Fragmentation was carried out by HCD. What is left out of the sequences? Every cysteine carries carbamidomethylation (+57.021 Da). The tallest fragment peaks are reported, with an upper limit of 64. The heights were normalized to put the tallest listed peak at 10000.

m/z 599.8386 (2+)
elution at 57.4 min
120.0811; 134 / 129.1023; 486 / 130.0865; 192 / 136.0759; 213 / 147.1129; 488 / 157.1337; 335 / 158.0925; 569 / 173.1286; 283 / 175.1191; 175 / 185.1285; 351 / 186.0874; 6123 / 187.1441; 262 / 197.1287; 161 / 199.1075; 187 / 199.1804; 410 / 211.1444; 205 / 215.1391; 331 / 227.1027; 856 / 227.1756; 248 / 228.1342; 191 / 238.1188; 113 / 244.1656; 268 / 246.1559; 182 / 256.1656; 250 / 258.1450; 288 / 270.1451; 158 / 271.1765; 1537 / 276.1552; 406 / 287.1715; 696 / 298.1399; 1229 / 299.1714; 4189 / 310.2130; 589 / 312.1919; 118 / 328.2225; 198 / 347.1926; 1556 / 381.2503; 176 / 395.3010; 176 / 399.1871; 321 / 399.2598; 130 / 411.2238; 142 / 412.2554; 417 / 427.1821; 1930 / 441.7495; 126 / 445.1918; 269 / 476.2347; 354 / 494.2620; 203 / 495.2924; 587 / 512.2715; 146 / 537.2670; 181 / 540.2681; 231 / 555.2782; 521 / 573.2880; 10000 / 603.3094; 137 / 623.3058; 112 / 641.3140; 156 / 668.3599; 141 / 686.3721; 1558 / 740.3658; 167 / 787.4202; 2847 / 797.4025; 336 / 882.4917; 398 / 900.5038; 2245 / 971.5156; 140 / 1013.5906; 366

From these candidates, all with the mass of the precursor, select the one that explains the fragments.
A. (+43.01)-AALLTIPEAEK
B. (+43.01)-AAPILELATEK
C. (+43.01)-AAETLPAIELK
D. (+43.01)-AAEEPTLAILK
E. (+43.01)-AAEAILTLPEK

Candidate A. The matched b and y ions number 12 for A, 4 for B, 3 for C, 3 for D and 4 for E.

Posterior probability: 99%
Fragment assignments: 573.2880: y5, 186.0874: b2, 299.1714: b3, 787.4202: y7, 900.5038: y8, 427.1821: internal PEAE, 686.3721: y6, 347.1926: y3, 271.1765: a3, 298.1399: internal PEA, 227.1027: internal PE, 310.2130: internal LLT-H2O, 495.2924: b5-H2O, 158.0925: a2, 555.2782: y5-H2O, 147.1129: y1, 129.1023: y1-H2O, 412.2554: b4, 199.1804: internal LL-CO, 276.1552: y2, 882.4917: y8-H2O, 1013.5906: y9, 476.2347: y4, 185.1285: internal AL, 157.1337: internal AL-CO, 215.1391: internal LT, 258.1450: y2-H2O, 187.1441: internal LT-CO, 227.1756: internal LL, 211.1444: internal IP, 328.2225: internal LLT, 130.0865: y1-NH3, 199.1075: internal PE-CO, 197.1287: internal LT-H2O, 411.2238: internal IPEA, 668.3599: y6-H2O, 399.2598: internal ALLT, 441.7495: y8-H2O++, 312.1919: internal TIP